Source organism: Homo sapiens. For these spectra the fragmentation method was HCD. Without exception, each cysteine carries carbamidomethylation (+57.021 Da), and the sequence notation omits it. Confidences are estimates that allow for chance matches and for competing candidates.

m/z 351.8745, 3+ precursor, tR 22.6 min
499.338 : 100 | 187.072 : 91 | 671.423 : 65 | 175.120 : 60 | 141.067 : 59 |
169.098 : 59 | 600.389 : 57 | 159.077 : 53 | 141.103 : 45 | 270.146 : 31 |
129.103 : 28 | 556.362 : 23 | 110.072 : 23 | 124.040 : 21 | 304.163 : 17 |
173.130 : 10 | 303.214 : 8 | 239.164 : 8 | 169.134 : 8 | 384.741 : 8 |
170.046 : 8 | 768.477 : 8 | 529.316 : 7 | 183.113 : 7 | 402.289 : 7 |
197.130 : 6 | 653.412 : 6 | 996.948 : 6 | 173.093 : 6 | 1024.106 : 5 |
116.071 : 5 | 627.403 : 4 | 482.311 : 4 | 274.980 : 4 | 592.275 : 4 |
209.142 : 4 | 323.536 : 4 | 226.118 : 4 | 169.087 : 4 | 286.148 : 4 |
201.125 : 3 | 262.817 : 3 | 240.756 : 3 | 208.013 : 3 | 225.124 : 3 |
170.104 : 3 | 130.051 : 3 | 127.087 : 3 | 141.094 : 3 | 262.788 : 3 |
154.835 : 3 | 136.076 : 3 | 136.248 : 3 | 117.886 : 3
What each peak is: 175.120 y1, 303.214 y2, 402.289 y3, 499.338 y4, 600.389 y5, 671.423 y6, 768.477 y7, 384.741 y7(2+), 187.072 b2, 482.311 y4-NH3, 653.412 y6-H2O, 159.077 a2, 141.103 int. PA-CO, 169.098 int. PA, 169.134 int. VP-CO, 173.093 int. AT, 197.130 int. VP, 270.146 int. PAT, 170.104 int. PA isotope
Proposed peptides: {"GEVPATPVKR": "99%"}
Mods: none; Explained intensity: 68%; Neutral mass: 1052.602 Da; Residues whose order the peaks leave open: G1-E2